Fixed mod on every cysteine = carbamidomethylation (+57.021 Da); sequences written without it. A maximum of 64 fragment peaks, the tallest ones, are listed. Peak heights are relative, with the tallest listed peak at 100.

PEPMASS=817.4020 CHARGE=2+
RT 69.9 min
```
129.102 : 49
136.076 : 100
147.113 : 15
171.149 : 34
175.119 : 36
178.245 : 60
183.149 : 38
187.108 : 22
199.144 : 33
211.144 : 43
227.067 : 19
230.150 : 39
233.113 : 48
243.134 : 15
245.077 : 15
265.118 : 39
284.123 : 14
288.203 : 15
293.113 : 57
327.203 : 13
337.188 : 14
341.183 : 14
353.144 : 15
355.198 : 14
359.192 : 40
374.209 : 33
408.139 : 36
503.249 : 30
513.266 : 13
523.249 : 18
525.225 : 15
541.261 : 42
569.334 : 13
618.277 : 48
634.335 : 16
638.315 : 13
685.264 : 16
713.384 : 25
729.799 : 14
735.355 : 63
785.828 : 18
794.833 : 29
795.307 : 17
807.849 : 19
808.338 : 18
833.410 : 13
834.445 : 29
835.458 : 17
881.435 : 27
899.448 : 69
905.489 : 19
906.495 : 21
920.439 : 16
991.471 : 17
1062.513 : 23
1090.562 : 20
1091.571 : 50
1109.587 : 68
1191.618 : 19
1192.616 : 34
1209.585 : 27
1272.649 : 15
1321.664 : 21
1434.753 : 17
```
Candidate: TKEPGSLGEPLYEDV (99%)
Mods: none; Theoretical neutral mass: 1632.7883 Da; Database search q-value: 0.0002; Measured neutral mass: 1632.789 Da; Peptide ends: one end was not made by the enzyme; Order not fixed by the main ion series: T1-K2, P4-G5, S6-L7, G8-E9, P10-L11, D14-V15
Peak labels:
```
129.102 : 49 <?>
136.076 : 100 <immonium Y>
147.113 : 15 <?>
171.149 : 34 <?>
175.119 : 36 <?>
178.245 : 60 <?>
183.149 : 38 <?>
187.108 : 22 <?>
199.144 : 33 <?>
211.144 : 43 <?>
227.067 : 19 <?>
230.150 : 39 <b2>
233.113 : 48 <y2>
243.134 : 15 <?>
245.077 : 15 <?>
265.118 : 39 <?>
284.123 : 14 <int(EPG)>
288.203 : 15 <?>
293.113 : 57 <?>
327.203 : 13 <?>
337.188 : 14 <int(KEP-H2O)>
341.183 : 14 <b3-H2O>
353.144 : 15 <?>
355.198 : 14 <int(KEP)>
359.192 : 40 <b3>
374.209 : 33 <int(PLY)>
408.139 : 36 <int(YED)>
503.249 : 30 <int(EPLY)>
513.266 : 13 <b5>
523.249 : 18 <?>
525.225 : 15 <y4>
541.261 : 42 <int(PGSLGE)>
569.334 : 13 <?>
618.277 : 48 <int(PLYED)>
634.335 : 16 <?>
638.315 : 13 <?>
685.264 : 16 <?>
713.384 : 25 <b7>
729.799 : 14 <?>
735.355 : 63 <y6>
785.828 : 18 <?>
794.833 : 29 <?>
795.307 : 17 <?>
807.849 : 19 <?>
808.338 : 18 <?>
833.410 : 13 <?>
834.445 : 29 <?>
835.458 : 17 <?>
881.435 : 27 <b9-H2O>
899.448 : 69 <b9>
905.489 : 19 <?>
906.495 : 21 <?>
920.439 : 16 <?>
991.471 : 17 <?>
1062.513 : 23 <?>
1090.562 : 20 <?>
1091.571 : 50 <b11-H2O>
1109.587 : 68 <b11>
1191.618 : 19 <?>
1192.616 : 34 <?>
1209.585 : 27 <?>
1272.649 : 15 <b12>
1321.664 : 21 <?>
1434.753 : 17 <?>
```

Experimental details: Sample origin: Moorella thermoacetica ATCC 39073. Conditions of this sample: strain: ATCC 39073. Digestion of the proteins employed trypsin. Acquisition details: instrument Orbitrap Fusion Lumos, fragmentation HCD.